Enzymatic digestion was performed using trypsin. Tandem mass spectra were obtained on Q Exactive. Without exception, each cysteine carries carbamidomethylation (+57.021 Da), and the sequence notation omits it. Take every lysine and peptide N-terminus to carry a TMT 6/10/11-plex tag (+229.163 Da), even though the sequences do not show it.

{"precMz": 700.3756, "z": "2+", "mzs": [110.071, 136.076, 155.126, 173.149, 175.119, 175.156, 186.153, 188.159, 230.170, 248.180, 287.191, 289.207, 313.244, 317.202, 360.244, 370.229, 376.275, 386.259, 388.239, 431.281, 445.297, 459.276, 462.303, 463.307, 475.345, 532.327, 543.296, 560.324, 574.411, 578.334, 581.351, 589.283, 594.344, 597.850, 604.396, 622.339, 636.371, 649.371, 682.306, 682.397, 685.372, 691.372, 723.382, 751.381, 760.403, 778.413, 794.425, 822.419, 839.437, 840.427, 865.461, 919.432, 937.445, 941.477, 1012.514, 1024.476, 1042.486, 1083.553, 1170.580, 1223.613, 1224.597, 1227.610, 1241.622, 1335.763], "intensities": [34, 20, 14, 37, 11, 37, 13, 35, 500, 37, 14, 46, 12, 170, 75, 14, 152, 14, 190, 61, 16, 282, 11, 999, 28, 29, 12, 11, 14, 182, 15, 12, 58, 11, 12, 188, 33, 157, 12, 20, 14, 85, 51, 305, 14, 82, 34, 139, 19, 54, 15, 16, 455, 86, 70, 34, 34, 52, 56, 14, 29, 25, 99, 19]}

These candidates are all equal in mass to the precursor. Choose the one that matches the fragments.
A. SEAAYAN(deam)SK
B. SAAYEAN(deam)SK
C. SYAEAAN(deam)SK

Best fit: B

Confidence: 0.99
Explained peaks:
463.31	y2
230.17	whole tag
937.45	b7
751.38	b5
459.28	b3
388.24	b2
622.34	b4
578.33	y3
317.20	b1
649.37	y4
376.28	y1
822.42	b6
941.48	y6
691.37	precursor-H2O²⁺
778.41	y5
360.24	a2
1012.51	y7
431.28	a3
594.34	a4
1083.55	y8
723.38	a5
289.21	a1
794.43	a6
1024.48	b8
136.08	imm. Y
445.30	y2-H2O
919.43	b7-H2O
370.23	b2-H2O
760.40	y5-H2O
560.32	y3-H2O